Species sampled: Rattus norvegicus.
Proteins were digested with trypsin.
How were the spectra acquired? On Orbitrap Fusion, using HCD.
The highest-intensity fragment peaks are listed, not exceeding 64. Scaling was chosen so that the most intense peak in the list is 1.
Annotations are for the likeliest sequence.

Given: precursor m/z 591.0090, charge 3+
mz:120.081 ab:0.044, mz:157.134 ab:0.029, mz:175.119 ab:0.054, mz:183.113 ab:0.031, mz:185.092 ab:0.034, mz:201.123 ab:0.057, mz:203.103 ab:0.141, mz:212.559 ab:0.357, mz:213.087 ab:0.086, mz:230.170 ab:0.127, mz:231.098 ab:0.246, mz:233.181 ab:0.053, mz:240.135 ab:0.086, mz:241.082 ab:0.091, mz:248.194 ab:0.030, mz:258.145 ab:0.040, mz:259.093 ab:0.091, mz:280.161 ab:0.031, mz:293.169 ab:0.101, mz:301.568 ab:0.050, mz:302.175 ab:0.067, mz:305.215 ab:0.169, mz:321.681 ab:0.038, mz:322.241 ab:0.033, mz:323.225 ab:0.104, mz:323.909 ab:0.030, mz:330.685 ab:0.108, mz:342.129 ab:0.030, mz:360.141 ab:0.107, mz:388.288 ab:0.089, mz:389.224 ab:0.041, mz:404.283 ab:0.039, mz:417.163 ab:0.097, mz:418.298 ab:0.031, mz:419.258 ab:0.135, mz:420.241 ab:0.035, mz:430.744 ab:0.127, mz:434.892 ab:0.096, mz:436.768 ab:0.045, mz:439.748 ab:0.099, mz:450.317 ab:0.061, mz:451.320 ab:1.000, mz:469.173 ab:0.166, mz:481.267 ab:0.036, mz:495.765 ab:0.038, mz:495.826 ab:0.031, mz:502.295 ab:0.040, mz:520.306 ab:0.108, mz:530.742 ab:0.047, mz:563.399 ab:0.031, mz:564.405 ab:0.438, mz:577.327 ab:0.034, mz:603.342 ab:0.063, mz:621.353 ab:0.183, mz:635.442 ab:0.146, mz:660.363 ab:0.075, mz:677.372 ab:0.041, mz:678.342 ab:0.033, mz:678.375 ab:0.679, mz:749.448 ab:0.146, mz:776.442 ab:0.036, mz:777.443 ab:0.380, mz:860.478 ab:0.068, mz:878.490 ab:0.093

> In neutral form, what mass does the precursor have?
Result 1770.005 Da; calc: (m/z − 1.00728) × 3.

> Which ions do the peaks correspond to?
  451.320 y1
  564.405 y2
  635.442 y3
  419.258 b1
  520.306 b2
  621.353 b3
  678.375 b4
  777.443 b5
  878.490 b6
  502.295 b2-H2O
  603.342 b3-H2O
  660.363 b4-H2O
  860.478 b6-H2O
  749.448 a5
  183.113 internal VT-H2O
  185.092 internal TT-H2O
  201.123 internal VT
  203.103 internal TT
  213.087 internal TE-H2O
  231.098 internal TE
  240.135 internal TGV-H2O
  241.082 internal EE-H2O
  258.145 internal TGV
  259.093 internal EE
  342.129 internal TEE-H2O
  360.141 internal TEE
  305.215 cleaved tag

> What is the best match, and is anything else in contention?
(+304.21)-NTTGVTEEALK(+304.21) (0.99)

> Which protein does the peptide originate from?
Spectrin alpha chain, non-erythrocytic 1 (Sptan1, P16086), residues 2316 to 2326; it is shared, with other genes numbering 2.

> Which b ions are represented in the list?
b1, b2, b3, b4, b5 and b6.

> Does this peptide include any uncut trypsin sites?
Zero.

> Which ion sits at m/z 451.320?
m/z 451.320 corresponds to y1, i.e. the last residue (K), charge 1+.